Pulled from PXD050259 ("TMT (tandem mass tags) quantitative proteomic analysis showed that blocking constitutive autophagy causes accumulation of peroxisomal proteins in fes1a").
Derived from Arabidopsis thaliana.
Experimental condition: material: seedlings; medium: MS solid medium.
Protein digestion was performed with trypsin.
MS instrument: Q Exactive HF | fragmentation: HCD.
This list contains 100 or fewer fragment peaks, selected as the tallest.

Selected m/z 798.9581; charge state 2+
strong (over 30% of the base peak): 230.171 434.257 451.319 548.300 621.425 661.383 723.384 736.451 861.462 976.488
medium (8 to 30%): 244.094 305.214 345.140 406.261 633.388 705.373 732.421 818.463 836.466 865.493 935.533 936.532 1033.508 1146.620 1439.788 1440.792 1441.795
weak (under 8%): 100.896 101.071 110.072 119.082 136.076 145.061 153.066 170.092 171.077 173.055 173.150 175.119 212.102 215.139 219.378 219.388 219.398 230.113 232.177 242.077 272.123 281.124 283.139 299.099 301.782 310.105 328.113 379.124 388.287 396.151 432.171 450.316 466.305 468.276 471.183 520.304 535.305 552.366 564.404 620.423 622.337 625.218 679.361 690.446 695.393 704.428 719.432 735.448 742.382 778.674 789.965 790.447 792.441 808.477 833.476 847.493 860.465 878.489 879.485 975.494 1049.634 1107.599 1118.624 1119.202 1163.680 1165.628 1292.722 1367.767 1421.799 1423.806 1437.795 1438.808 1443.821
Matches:
#1 [+304.2071]-ENLAEN[+0.9840]GIK[+304.2071] - very strong, 99%
Elemental formula: C57[13C]14H119N13[15N]4O23 | Calculated mass: 1595.9016 Da | Precursor error: +0.0 ppm | Bond coverage: 8 of 8 | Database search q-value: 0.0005
Marked peaks: 621.425 = y3, 976.488 = b6, 451.319 = y1, 434.257 = b1, 736.451 = y4, 548.300 = b2, 861.462 = b5, 661.383 = b3, 732.421 = b4, 305.214 = cleaved tag, 865.493 = y5, 936.532 = y6, 633.388 = a3, 1033.508 = b7, 406.261 = a1, 564.404 = y2, 520.304 = a2, 790.447 = parent-NH3 2+, 173.055 = N[+0.9840]G internal, 704.428 = a4, 719.432 = y4-NH3, 145.061 = N[+0.9840]G-CO internal